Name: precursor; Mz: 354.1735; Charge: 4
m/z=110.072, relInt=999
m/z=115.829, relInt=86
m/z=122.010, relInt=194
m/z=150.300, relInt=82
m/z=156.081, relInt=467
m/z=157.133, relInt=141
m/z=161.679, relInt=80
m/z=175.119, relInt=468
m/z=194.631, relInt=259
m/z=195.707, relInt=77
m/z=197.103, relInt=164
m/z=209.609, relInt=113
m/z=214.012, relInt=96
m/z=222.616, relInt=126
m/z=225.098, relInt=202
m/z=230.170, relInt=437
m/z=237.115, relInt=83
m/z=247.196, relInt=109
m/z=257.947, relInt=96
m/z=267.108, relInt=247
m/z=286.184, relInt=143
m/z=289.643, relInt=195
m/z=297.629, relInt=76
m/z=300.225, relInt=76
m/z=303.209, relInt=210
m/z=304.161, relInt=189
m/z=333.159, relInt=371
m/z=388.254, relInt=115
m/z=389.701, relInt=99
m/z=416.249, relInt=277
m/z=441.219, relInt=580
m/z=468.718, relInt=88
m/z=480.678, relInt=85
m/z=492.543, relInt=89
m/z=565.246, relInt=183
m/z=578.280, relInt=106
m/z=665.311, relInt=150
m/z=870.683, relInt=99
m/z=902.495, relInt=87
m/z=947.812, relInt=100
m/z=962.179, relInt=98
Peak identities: immonium H = 110.07 | y1 = 175.12 | int SH-CO = 197.10 | int SH = 225.10 | tag ion = 230.17 | int HE = 267.11 | y4++ = 289.64 | y2 = 304.16 | y5++ = 333.16 | a1 = 388.25 | y6++ = 389.70 | b1 = 416.25 | y3 = 441.22 | b2 = 565.25 | y4 = 578.28 | y5 = 665.31
Best candidate: [+229.1629]-WC[+45.9877]ALSHHER
Certainty: secure
Other contenders: none close
Modified residues: a TMT 6/10/11-plex tag on the N-terminus and methylthio (MMTS) blocking on C2
Elemental formula: C58[13C]4H93N18[15N]O15S2
Precursor error: +0.3 ppm
Matched intensity: 60%
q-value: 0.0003
Precursor neutral mass: 1412.665 Da

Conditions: The sample is from Oryctolagus cuniculus. Sample details: strain: New Zealand White; material: left ventricular myocardium; tmt channels: daunorubicin-treated and saline control, 3 animals each. The protein sample was treated with trypsin for digestion. The spectra come from Q Exactive, and fragmentation was by HCD.